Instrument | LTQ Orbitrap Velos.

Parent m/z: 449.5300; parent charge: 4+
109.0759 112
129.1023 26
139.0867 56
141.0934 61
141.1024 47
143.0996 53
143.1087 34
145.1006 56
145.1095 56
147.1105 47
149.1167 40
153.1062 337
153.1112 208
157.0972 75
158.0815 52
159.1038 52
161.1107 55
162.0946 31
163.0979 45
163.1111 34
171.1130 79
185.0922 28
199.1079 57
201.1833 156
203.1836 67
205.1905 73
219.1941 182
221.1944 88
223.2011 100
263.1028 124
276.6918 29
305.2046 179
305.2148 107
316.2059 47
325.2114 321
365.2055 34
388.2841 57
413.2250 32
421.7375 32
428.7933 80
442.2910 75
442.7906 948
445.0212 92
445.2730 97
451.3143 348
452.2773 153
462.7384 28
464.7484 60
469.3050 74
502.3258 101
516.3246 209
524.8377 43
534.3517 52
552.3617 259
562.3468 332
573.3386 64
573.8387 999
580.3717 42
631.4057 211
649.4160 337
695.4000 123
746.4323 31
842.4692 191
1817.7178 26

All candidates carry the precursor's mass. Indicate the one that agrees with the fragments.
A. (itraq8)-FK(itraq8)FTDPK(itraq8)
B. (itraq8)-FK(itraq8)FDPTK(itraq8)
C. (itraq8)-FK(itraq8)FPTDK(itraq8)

Answer: B
Matched b and y ions stand at 4 for A, 8 for B and 4 for C.

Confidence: almost certain
Assignments:
y1 +K(itraq8): 451.3143
y2 +T: 552.3617
y3 +P: 649.4160
y3^2+: 325.2114
b1 +(itraq8)-F: 452.2773
b2^2+ +K(itraq8): 442.7906
b3^2+ +F: 516.3246
b4^2+ +D: 573.8387
y2-H2O: 534.3517
y3-H2O: 631.4057
y3-H2O^2+: 316.2059
y4-H2O: 746.4323
precursor-H2O^4+: 445.0212
internal PT-CO: 171.1130
internal PT: 199.1079
internal FD: 263.1028
internal K(itraq8)F: 580.3717
internal K(itraq8)FD: 695.4000
whole tag: 305.2148
precursor-H2O^4+ M+1: 445.2730